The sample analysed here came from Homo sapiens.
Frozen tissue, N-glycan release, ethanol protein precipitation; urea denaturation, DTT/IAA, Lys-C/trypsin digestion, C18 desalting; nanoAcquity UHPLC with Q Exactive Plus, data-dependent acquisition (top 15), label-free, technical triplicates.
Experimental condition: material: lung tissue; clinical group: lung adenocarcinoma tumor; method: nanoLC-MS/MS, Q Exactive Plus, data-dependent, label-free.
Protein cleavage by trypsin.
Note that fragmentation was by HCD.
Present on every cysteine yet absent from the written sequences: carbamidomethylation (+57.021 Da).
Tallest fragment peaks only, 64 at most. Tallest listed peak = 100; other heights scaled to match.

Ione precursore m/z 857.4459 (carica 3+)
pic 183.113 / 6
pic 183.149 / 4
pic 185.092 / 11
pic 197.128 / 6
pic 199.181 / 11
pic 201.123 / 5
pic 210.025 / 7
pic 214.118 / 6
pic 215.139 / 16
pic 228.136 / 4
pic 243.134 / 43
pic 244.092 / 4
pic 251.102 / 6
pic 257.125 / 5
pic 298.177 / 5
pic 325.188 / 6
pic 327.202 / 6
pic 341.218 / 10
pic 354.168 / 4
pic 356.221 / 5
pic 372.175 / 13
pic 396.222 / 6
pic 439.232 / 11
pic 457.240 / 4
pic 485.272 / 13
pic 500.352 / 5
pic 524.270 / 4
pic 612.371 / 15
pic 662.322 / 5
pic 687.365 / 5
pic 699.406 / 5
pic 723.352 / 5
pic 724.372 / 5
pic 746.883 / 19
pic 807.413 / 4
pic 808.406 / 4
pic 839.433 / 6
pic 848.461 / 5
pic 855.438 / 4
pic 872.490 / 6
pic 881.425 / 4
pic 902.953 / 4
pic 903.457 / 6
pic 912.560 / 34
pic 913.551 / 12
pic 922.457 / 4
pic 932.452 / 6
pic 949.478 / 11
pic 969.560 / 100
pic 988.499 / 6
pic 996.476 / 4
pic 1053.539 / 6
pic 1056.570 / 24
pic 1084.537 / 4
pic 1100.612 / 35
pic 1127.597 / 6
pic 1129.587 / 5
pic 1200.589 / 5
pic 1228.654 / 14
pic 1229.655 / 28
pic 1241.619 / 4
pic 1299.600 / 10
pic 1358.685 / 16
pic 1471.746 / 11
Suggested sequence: (ac)-SGCRTPRIELEEMGPSLDLVLR
Probability: 0.90
Not ruled out: none
Modified residues: acetylation on the N-terminus | Molecular formula: C108H184N32O36S2 | Calculated monoisotopic mass: 2569.2992 Da | Precursor mass error: +6.5 ppm | Matched intensity: 38% | Protein: Ribosome production factor 2 homolog (RPF2, Q9H7B2) | Observed mass: 2569.316 Da
Peak assignments:
mz,ion
500.352,y4
912.560,y8
969.560,y9
1100.612,y10
1229.655,y11
1358.685,y12
356.221,y6-NH3²⁺
848.461,y15-H2O²⁺
662.322,b11-H2O²⁺
298.177,internal PSL
354.168,internal ELE-H2O
372.175,internal ELE